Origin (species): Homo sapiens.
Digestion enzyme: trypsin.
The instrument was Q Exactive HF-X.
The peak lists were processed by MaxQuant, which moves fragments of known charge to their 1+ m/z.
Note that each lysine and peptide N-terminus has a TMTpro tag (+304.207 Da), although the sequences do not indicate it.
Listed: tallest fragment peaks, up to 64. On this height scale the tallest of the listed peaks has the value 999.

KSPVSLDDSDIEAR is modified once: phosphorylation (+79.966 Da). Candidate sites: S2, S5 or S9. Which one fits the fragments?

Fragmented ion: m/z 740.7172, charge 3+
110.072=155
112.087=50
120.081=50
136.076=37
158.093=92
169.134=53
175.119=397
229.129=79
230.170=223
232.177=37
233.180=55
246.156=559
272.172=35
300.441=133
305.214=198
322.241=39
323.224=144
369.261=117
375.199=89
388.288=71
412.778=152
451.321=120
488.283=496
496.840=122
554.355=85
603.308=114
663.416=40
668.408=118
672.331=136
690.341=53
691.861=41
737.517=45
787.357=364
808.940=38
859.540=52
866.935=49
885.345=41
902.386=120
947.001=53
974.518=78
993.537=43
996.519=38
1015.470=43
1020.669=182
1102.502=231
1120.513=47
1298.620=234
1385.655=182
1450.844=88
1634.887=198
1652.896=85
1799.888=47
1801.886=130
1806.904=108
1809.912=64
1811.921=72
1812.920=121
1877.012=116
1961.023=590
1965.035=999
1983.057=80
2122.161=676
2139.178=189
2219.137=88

b5++ at 554.355, b7++ at 668.408 and b8 at 1450.844 can be matched with the modification on S9, but not with it on S5. The modification must be on S9, not on S2, to fit b2++ at 412.778, b7++ at 668.408 and b4 at 1020.669. So it is S9: KSPVSLDDS[Phospho]DIEAR.

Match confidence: 99%
Peak annotations:
y2 246.16
y4 488.28
y1 175.12
y7-H3PO4 787.36
y12-H3PO4 1298.62
y10-H3PO4 1102.50
tag ion 305.21
b10-H3PO4 1634.89
b4 1020.67
y13-H3PO4 1385.66
b2++ 412.78
y6-H3PO4 672.33
y8-H3PO4 902.39
b7++ 668.41
b1++ 369.26
b12-H3PO4 1877.01
y5 603.31
y1-NH3 158.09
y3 375.20
b8 1450.84
b5++ 554.36
y2-NH3 229.13
immonium R-NH3 112.09
b10++ 866.94
b1 737.52
y9-H3PO4 1015.47